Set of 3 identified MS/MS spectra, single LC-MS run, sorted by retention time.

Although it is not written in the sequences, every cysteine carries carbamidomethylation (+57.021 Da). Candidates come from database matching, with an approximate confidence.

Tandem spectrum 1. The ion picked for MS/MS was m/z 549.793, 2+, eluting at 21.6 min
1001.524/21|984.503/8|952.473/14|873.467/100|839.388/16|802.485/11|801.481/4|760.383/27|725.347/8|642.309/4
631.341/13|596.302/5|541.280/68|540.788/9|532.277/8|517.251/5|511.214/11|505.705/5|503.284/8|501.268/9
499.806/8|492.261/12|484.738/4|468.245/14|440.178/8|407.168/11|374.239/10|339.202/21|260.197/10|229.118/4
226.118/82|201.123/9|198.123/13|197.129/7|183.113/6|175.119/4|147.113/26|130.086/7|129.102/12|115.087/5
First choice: PQLEQENIK, probability 99%
Neutral mass: 1097.571 Da; Order not shown by the fragments: none
Fragment assignments: 873.467 (y7), 226.118 (b2), 541.280 (parent-NH3++), 760.383 (y6), 147.113 (y1), 1001.524 (y8), 339.202 (b3), 839.388 (b7), 952.473 (b8), 468.245 (b4), 198.123 (a2), 631.341 (y5), 129.102 (y1-H2O), 492.261 (y8-H2O++), 260.197 (y2), 374.239 (y3), 540.788 (parent-H2O++), 501.268 (y8++), 725.347 (b6), 984.503 (y8-NH3), 503.284 (y4), 130.086 (y1-NH3), 596.302 (b5)

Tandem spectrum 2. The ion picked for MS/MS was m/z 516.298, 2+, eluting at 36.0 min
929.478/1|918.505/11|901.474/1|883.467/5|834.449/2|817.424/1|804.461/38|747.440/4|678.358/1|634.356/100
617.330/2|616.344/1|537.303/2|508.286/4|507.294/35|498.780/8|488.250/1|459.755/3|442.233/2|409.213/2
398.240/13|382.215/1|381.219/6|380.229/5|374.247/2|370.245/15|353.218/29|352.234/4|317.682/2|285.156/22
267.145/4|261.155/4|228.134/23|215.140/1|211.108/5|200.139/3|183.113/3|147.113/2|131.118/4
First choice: LNGLPYLNK, probability 99%
Neutral mass: 1030.581 Da; Order not shown by the fragments: Y6-L7
Fragment assignments: 634.356 (y5), 804.461 (y7), 507.294 (parent-H2O++), 228.134 (b2), 285.156 (b3), 370.245 (a4), 398.240 (b4), 918.505 (y8), 380.229 (b4-H2O), 211.108 (b2-NH3), 261.155 (y2), 747.440 (y6), 267.145 (b3-H2O), 200.139 (a2), 459.755 (y8++), 317.682 (y5++), 617.330 (y5-NH3), 537.303 (y4), 147.113 (y1), 488.250 (PYLN internal), 901.474 (y8-NH3)

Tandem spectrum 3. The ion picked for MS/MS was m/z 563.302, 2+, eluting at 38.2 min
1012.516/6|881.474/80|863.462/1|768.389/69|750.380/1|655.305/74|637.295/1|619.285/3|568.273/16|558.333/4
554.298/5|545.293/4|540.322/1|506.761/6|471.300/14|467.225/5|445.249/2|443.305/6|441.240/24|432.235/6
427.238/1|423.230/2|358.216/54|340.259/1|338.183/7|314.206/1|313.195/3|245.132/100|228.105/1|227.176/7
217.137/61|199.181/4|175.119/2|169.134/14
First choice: LMILSTEYR, probability 99%
Neutral mass: 1124.589 Da; Order not shown by the fragments: none
Fragment assignments: 245.132 (b2), 881.474 (y7), 655.305 (y5), 768.389 (y6), 217.137 (a2), 358.216 (b3), 441.240 (y7++), 568.273 (y4), 471.300 (b4), 227.176 (IL internal), 338.183 (y2), 1012.516 (y8), 443.305 (a4), 432.235 (y7-H2O++), 506.761 (y8++), 554.298 (parent-H2O++), 467.225 (y3), 199.181 (IL-CO internal), 558.333 (b5), 445.249 (MILS internal), 175.119 (y1), 637.295 (y5-H2O), 540.322 (b5-H2O), 863.462 (y7-H2O), 314.206 (ILS internal), 750.380 (y6-H2O)

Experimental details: Sample conditions: run type: standard. Fragmented using HCD. Sample: chemically synthesised peptides.